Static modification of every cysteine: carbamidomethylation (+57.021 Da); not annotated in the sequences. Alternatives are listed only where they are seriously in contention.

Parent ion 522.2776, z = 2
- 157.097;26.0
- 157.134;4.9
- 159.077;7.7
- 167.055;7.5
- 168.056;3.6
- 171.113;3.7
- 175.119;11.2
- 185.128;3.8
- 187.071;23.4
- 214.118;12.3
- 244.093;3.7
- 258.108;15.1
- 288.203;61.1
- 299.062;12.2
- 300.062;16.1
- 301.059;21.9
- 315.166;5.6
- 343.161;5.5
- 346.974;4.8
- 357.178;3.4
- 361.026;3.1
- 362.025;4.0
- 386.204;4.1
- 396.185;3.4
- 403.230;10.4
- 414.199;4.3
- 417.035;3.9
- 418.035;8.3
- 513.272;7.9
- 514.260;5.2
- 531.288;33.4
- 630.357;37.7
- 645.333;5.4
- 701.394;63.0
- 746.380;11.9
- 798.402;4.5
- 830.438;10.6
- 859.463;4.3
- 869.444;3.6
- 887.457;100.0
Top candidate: GVGEAVQDIR (99%)
Modified residues: none
Elemental formula: C43H74N14O16
Error: -0.1 ppm
Backbone bonds with an ion: 8 of 9
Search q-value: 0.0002
Protein match: Large ribosomal subunit protein uL5 (rplE, O67568)
Taxon: Aquifex aeolicus
Precursor neutral mass: 1042.541 Da
Termini: one end was not made by the enzyme
Residues the ladder does not order: G1-V2
Fragment annotation: 887.457 -> y8, 701.394 -> y6, 288.203 -> y2, 630.357 -> y5, 531.288 -> y4, 157.097 -> b2, 187.071 -> internal-GE, 258.108 -> internal-GEA, 214.118 -> b3, 175.119 -> y1, 830.438 -> y7, 403.230 -> y3, 513.272 -> b6, 159.077 -> internal-GE-CO, 315.166 -> a4, 343.161 -> b4, 514.260 -> y4-NH3, 414.199 -> b5, 386.204 -> y3-NH3, 171.113 -> internal-AV, 244.093 -> internal-QD, 869.444 -> b9, 357.178 -> internal-QDI, 396.185 -> b5-H2O

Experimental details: The specimen is from Aquifex aeolicus. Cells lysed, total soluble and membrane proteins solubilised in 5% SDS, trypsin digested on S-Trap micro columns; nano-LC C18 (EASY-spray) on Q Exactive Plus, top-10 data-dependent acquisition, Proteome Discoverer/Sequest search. Recorded for this sample: strain: VF5; material: cells; medium: SME mineral medium with thiosulfate under H2/CO2; time: late exponential phase; extract: total protein extract (5% SDS), S-Trap digestion. Peptides were produced with trypsin as the protease. The method of fragmentation was HCD.